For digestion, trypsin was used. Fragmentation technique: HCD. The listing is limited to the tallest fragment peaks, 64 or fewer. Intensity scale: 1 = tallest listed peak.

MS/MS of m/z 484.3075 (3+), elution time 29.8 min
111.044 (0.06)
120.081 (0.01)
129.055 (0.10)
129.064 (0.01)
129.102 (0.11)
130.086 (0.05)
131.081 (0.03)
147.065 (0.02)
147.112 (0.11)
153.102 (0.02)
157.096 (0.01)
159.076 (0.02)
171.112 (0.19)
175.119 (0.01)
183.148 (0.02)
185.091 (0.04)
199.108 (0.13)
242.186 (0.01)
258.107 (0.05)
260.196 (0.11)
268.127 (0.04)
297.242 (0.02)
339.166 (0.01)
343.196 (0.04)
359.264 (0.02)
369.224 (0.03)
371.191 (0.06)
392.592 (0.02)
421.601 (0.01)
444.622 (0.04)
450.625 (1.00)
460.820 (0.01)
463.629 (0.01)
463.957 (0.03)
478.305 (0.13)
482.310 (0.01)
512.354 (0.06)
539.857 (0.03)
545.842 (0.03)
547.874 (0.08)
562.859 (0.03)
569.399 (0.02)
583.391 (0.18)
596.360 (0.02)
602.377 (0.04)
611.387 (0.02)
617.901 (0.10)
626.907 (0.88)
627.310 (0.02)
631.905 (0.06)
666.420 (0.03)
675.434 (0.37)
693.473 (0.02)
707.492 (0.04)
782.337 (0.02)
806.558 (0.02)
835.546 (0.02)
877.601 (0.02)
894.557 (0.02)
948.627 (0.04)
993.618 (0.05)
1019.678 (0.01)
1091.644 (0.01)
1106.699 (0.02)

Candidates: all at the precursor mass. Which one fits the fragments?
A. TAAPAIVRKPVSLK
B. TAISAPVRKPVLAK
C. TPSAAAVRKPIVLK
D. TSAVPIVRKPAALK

(C)

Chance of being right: 99%
Assigned peaks: 129.102 is y1-H2O, 130.086 is y1-NH3, 131.081 is int SA-CO, 147.112 is y1, 157.096 is int PS-CO, 159.076 is int SA, 171.112 is a2, 185.091 is int PS, 199.108 is b2, 242.186 is y2-H2O, 260.196 is y2, 268.127 is b3-H2O, 339.166 is b4-H2O, 359.264 is y3, 450.625 is y13+++, 478.305 is precursor-H2O+++, 512.354 is y9++, 547.874 is y10++, 569.399 is y5, 583.391 is y11++, 596.360 is b12++, 617.901 is y12-H2O++, 626.907 is y12++, 675.434 is y13++